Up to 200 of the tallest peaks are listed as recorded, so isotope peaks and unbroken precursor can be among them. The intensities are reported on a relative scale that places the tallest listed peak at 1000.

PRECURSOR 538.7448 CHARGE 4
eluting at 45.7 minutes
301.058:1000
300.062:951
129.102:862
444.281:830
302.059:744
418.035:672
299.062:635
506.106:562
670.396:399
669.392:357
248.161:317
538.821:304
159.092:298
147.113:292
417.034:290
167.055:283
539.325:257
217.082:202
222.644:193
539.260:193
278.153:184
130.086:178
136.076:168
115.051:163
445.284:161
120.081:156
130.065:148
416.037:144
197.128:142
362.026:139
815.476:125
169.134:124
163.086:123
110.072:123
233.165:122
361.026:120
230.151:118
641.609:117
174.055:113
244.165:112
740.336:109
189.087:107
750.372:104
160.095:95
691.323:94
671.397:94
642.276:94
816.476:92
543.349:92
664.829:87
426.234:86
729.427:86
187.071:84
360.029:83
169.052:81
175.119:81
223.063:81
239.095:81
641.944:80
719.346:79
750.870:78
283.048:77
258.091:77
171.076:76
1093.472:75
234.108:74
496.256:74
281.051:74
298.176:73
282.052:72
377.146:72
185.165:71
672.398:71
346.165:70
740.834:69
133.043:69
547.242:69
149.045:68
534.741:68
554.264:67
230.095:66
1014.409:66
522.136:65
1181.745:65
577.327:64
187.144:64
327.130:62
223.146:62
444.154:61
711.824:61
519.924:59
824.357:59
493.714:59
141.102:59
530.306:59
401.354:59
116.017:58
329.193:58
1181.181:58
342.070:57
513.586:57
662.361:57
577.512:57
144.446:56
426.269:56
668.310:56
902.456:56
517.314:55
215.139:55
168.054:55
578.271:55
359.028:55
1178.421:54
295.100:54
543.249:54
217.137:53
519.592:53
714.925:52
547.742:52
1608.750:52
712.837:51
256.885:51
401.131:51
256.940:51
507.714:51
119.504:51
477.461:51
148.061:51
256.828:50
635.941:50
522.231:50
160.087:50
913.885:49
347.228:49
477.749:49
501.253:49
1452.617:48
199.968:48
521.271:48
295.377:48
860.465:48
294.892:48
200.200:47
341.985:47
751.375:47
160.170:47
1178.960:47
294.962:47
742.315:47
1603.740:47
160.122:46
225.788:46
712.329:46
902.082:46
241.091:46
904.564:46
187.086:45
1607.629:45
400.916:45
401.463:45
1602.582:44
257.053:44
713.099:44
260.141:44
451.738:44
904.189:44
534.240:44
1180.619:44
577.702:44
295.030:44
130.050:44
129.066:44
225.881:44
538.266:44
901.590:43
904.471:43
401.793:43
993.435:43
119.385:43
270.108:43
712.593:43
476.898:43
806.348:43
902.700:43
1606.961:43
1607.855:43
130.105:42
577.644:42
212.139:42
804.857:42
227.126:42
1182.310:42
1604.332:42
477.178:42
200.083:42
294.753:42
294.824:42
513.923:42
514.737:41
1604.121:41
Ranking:
1. KTPC(+57.02)GEGSK(+114.04)TWDHFEMK [90%]
Formula: C92H138N26O30S2 | Calculated mass: 2150.9514 Da | Precursor mass error: -0.6 ppm | Cleavages seen: 11 of 16 | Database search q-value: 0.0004 | Protein: 40s ribosomal protein s20 (A0A0F7SJL9) | Protein's organism: Phaffia rhodozyma | Measured neutral mass: 2150.950 Da
Fragment matches:
H immonium	110.072
F immonium	120.081
y1-H2O	129.102
y1-NH3	130.086
C(cam) immonium	133.043
y1	147.113
W immonium	159.092
W immonium iso1	160.095
b2-H2O	212.139
b2	230.151
y2-H2O	260.141
y2	278.153
y5^2	346.165
precursor-H2O^4	534.240
y8^2	547.242
y8^2 iso1	547.742
y4	554.264
y15^3	641.609
y15^3 iso1	641.944
y15^3 iso2	642.276
y9^2	668.310
y5	691.323
y10^2	711.824
y10^2 iso1	712.329
y10^2 iso2	712.837
y11^2	740.336
y11^2 iso1	740.834
y12^2	804.857
y6	806.348
y13-H2O^2	824.357
y8	1093.472

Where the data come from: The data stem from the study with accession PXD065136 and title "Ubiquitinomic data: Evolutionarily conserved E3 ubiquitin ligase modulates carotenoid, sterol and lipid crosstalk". Sample: Phaffia rhodozyma. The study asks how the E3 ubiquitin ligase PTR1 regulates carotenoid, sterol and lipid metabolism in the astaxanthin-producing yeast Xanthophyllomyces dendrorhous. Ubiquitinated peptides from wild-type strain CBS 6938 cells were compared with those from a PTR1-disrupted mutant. Sample details: strain: CBS 6938; material: cells; time: 12 h culture; extract: K-ε-GG ubiquitin remnant peptide enrichment. Proteins were proteolysed with trypsin. Instrument = Q Exactive HF-X; fragmentation = HCD.